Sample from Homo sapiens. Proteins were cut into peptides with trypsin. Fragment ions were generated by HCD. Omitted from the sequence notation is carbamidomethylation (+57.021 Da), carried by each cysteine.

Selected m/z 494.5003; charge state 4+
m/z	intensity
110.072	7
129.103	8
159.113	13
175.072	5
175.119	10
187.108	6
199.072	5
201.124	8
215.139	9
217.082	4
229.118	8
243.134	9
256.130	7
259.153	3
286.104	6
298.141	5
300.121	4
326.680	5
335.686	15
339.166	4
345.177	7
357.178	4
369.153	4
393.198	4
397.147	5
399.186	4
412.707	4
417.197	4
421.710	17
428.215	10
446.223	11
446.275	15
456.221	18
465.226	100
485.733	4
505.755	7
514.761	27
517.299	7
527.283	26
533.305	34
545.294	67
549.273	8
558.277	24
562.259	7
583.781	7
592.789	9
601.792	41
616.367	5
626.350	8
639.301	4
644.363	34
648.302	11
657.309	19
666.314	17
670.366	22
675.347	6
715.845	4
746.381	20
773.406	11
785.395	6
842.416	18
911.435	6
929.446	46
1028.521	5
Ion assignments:
175.12 y1
446.28 y4
533.31 y5
670.37 y6
335.69 y6++
785.40 y7
393.20 y7++
842.42 y8
421.71 y8++
929.45 y9
465.23 y9++
1028.52 y10
514.76 y10++
558.28 y11++
601.79 y12++
666.31 y13++
715.85 y14++
345.18 b3
446.22 b4
545.29 b5
644.36 b6
773.41 b7
326.68 y6-H2O++
412.71 y8-H2O++
911.44 y9-H2O
456.22 y9-H2O++
505.76 y10-H2O++
549.27 y11-H2O++
592.79 y12-H2O++
657.31 y13-H2O++
428.22 b4-H2O
527.28 b5-H2O
626.35 b6-H2O
517.30 a5
616.37 a6
159.11 internal-SV-CO
175.07 internal-SS
187.11 internal-SV
199.07 internal-TD-H2O
201.12 internal-TV
215.14 internal-TL
217.08 internal-TD
229.12 internal-VE
397.15 internal-SGDH
417.20 internal-TDTV
110.07 imm(H)
Possible sequences:
1) KTDTVVESSVSGDHSGTLR, probability 99%
Mods: none
Chemical formula: C80H135N25O33
Mass error: +3.4 ppm
Species: Homo sapiens
Measured neutral mass: 1973.972 Da